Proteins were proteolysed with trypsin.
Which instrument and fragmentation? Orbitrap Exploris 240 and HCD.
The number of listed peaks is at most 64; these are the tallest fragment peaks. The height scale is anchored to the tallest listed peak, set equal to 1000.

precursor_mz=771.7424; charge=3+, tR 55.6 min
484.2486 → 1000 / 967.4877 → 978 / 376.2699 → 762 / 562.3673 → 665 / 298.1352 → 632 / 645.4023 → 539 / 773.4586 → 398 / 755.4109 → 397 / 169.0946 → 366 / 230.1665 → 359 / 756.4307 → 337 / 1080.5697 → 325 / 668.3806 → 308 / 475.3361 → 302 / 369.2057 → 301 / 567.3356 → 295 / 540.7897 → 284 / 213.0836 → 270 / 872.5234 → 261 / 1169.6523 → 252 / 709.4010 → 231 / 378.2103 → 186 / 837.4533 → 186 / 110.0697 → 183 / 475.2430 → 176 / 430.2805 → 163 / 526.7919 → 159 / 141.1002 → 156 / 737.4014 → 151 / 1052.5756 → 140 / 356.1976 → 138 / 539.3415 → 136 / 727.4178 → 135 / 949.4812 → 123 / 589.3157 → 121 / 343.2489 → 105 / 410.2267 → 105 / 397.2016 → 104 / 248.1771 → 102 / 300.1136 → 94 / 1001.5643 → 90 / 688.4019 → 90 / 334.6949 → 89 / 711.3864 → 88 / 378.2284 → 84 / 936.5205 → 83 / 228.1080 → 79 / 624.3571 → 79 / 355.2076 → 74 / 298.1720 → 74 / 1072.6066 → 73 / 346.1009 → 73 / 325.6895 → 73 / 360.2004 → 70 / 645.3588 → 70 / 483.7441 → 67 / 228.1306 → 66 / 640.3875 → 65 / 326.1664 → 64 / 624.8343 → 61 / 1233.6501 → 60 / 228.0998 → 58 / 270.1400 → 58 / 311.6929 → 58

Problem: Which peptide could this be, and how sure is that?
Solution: (+229.16)-ISHTSPDIPAEVQM(+15.99)SVK(+229.16)
Confidence: 99%
Alternative assignments: -

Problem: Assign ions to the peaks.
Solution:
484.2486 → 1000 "b7++" / 967.4877 → 978 "b7" / 376.2699 → 762 "y1" / 562.3673 → 665 "y3" / 298.1352 → 632 "internal PAE" / 645.4023 → 539 "y4-CH4SO" / 773.4586 → 398 "y5-CH4SO" / 755.4109 → 397 "b5" / 169.0946 → 366 "internal PA" / 230.1665 → 359 "intact tag" / 756.4307 → 337 "?" / 1080.5697 → 325 "b8" / 668.3806 → 308 "b4" / 475.3361 → 302 "y2" / 369.2057 → 301 "b5-H2O++" / 567.3356 → 295 "b3" / 540.7897 → 284 "b8++" / 213.0836 → 270 "internal PD" / 872.5234 → 261 "y6-CH4SO" / 1169.6523 → 252 "y9-CH4SO" / 709.4010 → 231 "y4" / 378.2103 → 186 "b5++" / 837.4533 → 186 "y5" / 110.0697 → 183 "Imm-H" / 475.2430 → 176 "b7-H2O++" / 430.2805 → 163 "b2" / 526.7919 → 159 "?" / 141.1002 → 156 "internal PA-CO" / 737.4014 → 151 "b5-H2O" / 1052.5756 → 140 "a8" / 356.1976 → 138 "?" / 539.3415 → 136 "a3" / 727.4178 → 135 "a5" / 949.4812 → 123 "b7-H2O" / 589.3157 → 121 "b9++" / 343.2489 → 105 "b1" / 410.2267 → 105 "y5-H2O++" / 397.2016 → 104 "internal DIPA" / 248.1771 → 102 "?" / 300.1136 → 94 "internal SPD" / 1001.5643 → 90 "y7-CH4SO" / 688.4019 → 90 "?" / 334.6949 → 89 "b4++" / 711.3864 → 88 "?" / 378.2284 → 84 "?" / 936.5205 → 83 "y6" / 228.1080 → 79 "?" / 624.3571 → 79 "?" / 355.2076 → 74 "y4++" / 298.1720 → 74 "?" / 1072.6066 → 73 "y8-CH4SO" / 346.1009 → 73 "?" / 325.6895 → 73 "b4-H2O++" / 360.2004 → 70 "?" / 645.3588 → 70 "?" / 483.7441 → 67 "?" / 228.1306 → 66 "internal VQ" / 640.3875 → 65 "a4" / 326.1664 → 64 "internal PDI" / 624.8343 → 61 "b10++" / 1233.6501 → 60 "y9" / 228.0998 → 58 "?" / 270.1400 → 58 "?" / 311.6929 → 58 "?"